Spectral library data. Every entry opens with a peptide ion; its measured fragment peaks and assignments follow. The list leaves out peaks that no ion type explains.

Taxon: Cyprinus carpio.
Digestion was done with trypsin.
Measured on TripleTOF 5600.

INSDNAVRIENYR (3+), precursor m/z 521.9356
136.075 5 Y immonium
175.122 6 y1
228.134 5 b2
452.229 9 y3
475.261 9 y7++
567.802 24 y9++
625.328 7 y10++
668.836 62 y11++
694.343 6 y5
716.854 9 y12-H2O++
717.345 35 y12-NH3++
725.859 100 y12++
833.437 6 y6-NH3
932.496 7 y7-NH3
Match probability: 99%